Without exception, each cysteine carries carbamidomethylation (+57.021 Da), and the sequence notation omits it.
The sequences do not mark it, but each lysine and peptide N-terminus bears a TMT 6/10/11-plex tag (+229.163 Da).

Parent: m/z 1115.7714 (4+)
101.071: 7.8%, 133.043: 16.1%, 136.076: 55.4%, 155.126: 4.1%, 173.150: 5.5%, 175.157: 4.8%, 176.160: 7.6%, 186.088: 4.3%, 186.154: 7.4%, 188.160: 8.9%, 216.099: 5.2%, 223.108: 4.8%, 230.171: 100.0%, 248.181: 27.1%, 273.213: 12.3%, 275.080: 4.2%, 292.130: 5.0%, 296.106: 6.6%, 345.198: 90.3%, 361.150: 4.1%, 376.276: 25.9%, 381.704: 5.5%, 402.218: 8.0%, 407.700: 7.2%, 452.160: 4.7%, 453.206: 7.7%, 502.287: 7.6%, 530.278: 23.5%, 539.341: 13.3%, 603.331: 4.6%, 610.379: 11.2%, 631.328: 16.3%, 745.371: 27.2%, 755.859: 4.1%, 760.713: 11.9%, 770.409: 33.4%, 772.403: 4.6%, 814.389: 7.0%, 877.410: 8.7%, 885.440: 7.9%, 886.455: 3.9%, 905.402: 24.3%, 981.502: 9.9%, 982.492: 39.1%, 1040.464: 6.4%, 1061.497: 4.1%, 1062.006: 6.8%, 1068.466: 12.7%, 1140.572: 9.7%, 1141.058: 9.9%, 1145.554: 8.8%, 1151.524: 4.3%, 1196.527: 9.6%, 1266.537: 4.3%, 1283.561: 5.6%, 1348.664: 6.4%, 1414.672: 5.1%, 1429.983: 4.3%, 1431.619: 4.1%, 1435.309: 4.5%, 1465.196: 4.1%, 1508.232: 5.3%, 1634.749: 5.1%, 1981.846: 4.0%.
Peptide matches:
1. N(+0.98)GQTNCYQSYSTMSITDCRETGSSKYPNCAYK, probable
PTMs: deamidation on N1
Calculated mass: 4459.0434 Da
Precursor error: +2.9 ppm
Intensity explained: 66%
Cleavages seen: 14 of 31
From protein: Ribonuclease pancreatic (RNASE1, P61823)
Protein positions: 93-124
Order not fixed by the main ion series: Y10-Y26, P27-N28
Annotated peaks: cleaved tag = 230.17; b1 = 345.20; Imm-Y = 136.08; y4 = 770.41; b5 = 745.37; y1 = 376.28; b6 = 905.40; b3 = 530.28; b4 = 631.33; Imm-C(cam) = 133.04; y2 = 539.34; b7 = 1068.47; y3 = 610.38; y6 = 981.50; b8 = 1196.53; a6 = 877.41; b2 = 402.22; Imm-Q = 101.07; a3 = 502.29; a7 = 1040.46; b9 = 1283.56; internal TN = 216.10; internal YQ = 292.13; internal CYQ = 452.16; a4 = 603.33; internal GQ = 186.09; b9-NH3 = 1266.54; internal NC = 275.08

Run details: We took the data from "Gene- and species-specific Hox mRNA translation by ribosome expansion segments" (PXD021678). Source species: Mus musculus. Conditions of this sample: strain: C3H/10T1/2; material: cell lysate; extract: 4xS1m aptamer RNA pulldown, RNase A eluate. The protein sample was treated with trypsin for digestion. Measured on LTQ Orbitrap Elite (HCD).